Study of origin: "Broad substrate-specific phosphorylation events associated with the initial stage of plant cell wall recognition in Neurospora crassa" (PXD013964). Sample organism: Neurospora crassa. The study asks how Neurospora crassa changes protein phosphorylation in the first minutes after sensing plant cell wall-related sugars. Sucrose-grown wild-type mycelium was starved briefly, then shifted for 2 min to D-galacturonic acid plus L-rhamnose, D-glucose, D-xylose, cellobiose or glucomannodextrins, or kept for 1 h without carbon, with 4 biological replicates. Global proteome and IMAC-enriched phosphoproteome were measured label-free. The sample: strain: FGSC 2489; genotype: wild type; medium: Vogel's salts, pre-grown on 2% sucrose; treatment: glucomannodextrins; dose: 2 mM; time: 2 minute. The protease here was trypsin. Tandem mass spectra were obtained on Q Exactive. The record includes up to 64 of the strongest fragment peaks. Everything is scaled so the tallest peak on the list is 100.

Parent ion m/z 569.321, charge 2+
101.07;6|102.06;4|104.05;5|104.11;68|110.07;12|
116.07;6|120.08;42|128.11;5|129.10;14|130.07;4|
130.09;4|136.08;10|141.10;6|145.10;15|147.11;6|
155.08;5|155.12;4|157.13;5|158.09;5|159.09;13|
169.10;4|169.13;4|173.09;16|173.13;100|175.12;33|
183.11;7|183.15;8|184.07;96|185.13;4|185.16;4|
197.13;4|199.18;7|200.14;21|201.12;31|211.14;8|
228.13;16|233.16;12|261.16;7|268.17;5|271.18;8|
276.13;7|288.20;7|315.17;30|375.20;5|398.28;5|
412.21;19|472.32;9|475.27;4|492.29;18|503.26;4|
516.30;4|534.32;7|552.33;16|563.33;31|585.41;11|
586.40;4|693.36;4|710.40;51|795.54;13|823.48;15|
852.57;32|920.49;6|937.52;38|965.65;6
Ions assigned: 120.08 [immonium F] | 158.09 [y1-17] | 173.13 [a2] | 175.12 [y1] | 183.11 [b2-18] | 200.14 [internal IN-28] | 201.12 [b2] | 228.13 [internal IN] | 233.16 [internal LF-28] | 261.16 [internal LF] | 271.18 [y2-17] | 276.13 [internal FAG] | 288.20 [y2] | 315.17 [b3] | 375.20 [internal NLF] | 475.27 [y4-17] | 492.29 [y4] | 563.33 [y5] | 710.40 [y6] | 823.48 [y7] | 920.49 [y8-17] | 937.52 [y8]
Proposed peptides:
  SINLFAGFLR (prob. 0.99)
Modified residues: none
Elemental formula: C54H84N14O13
Calculated monoisotopic mass: 1136.6342 Da
Matched intensity: 50%
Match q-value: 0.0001
Organism: Neurospora crassa
Observed mass: 1136.627 Da
Residues whose order the peaks leave open: S1-I2, G7-F8